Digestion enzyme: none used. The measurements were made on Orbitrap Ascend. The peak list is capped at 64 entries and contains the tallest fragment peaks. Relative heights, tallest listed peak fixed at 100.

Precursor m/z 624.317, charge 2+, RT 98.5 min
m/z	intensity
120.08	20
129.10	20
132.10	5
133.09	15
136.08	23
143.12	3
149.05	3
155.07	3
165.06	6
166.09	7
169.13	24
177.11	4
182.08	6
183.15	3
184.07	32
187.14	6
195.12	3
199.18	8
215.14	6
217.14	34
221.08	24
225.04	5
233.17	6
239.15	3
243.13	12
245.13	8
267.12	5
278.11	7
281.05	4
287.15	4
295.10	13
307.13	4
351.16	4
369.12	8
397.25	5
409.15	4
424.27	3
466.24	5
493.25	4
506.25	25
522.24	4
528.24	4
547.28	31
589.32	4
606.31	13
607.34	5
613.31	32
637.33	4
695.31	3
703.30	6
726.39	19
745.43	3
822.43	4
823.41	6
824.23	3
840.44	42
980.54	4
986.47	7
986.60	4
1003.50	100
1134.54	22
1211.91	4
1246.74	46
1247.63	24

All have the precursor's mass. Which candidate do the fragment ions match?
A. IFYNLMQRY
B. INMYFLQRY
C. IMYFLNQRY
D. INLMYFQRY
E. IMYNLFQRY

The answer is IMYNLFQRY, option E. Matches (b and y ions) = 3 for A, 5 for B, 6 for C, 4 for D and 9 for E.

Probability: 0.99
Fragment ions: y7 at 1003.50 | y6 at 840.44 | a2 at 217.14 | y4 at 613.31 | precursor at 1247.63 | imm. Y at 136.08 | y8 at 1134.54 | imm. F at 120.08 | y5 at 726.39 | b2 at 245.13 | y7-17 at 986.47 | int YN at 278.11 | y6-17 at 823.41 | y1 at 182.08 | y3 at 466.24 | int MYN at 409.15 | b4 at 522.24